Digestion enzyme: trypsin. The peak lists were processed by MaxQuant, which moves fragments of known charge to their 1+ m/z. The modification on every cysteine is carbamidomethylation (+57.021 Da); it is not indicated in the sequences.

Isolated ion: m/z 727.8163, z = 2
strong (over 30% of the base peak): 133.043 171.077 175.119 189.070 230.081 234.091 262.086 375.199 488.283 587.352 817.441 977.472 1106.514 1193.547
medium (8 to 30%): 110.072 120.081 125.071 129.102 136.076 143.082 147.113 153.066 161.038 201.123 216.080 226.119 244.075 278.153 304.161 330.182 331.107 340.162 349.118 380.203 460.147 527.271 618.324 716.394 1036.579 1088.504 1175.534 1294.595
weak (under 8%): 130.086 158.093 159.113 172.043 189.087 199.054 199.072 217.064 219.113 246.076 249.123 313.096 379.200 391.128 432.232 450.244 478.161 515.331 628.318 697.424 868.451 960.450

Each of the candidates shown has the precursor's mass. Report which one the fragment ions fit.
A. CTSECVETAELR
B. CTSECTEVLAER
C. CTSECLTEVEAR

(B)
Matched b and y ions: 10 for A, 14 for B and 10 for C.

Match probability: 99%
Peak annotations:
ion	m/z
y10	1193.547
y8	977.472
a2	234.091
y1	175.119
b2	262.086
y7	817.441
int TS-18	171.077
a1	133.043
y9	1106.514
y4	488.283
y5	587.352
y3	375.199
y6	716.394
b3-18	331.107
b2-18	244.075
y2	304.161
b3	349.118
y11	1294.595
b4-18	460.147
y10-18	1175.534
y9-18	1088.504
int TS	189.087
y1-17	158.093
y8-17	960.450
int ECT	391.128
b4	478.161